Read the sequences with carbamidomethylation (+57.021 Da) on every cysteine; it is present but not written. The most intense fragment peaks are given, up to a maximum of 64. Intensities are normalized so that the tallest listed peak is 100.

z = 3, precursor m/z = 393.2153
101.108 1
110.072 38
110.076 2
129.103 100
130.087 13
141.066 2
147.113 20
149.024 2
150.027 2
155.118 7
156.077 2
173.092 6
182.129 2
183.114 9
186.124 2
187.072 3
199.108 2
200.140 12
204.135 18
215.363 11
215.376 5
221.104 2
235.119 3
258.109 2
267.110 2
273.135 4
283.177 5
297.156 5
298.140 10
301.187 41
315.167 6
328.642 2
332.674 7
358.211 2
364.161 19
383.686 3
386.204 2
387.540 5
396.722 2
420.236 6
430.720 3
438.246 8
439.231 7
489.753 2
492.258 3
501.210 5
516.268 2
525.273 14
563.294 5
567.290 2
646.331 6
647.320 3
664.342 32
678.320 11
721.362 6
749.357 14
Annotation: 101.108: a1; 110.072: immonium H; 129.103: y1-H2O; 130.087: y1-NH3; 147.113: y1; 182.129: b2-H2O; 183.114: b2-NH3; 186.124: y2-H2O; 187.072: int. AD; 200.140: b2; 204.135: y2; 235.119: int. HP; 258.109: int. ADA; 267.110: int. EH; 283.177: y3-H2O; 297.156: b3-H2O; 298.140: b3-NH3; 301.187: y3; 315.167: b3; 332.674: y6(2+); 358.211: a4; 364.161: int. PEH; 386.204: b4; 387.540: precursor-NH3(3+); 396.722: y7(2+); 420.236: y4-H2O; 430.720: b8-NH3(2+); 438.246: y4; 439.231: b8(2+); 489.753: y9(2+); 492.258: int. KPEH; 516.268: b10(2+); 525.273: y10(2+); 567.290: y5; 646.331: y6-H2O; 647.320: y6-NH3; 664.342: y6
Top candidate: KADAKPEHPGK
Match confidence: near certain
Modifications: none | Theoretical neutral mass: 1176.6251 Da | Error: -0.9 ppm | Share of listed intensity explained: 82% | Bond coverage: 10 of 10 | Precursor neutral mass: 1176.624 Da

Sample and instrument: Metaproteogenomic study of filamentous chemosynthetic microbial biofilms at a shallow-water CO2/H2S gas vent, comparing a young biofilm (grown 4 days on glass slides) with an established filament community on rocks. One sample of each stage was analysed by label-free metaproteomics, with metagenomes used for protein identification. Recorded for this sample: organism: microbial mat metagenome (Epsilon- and Gammaproteobacteria); material: filamentous microbial biofilm; setting: shallow-water marine gas vent, about 3 m depth; extract: total protein, Laemmli buffer and urea, in-gel trypsin digest; method: label-free nanoLC-MS/MS, C18, Q Exactive HF, data-dependent acquisition. Digest: trypsin.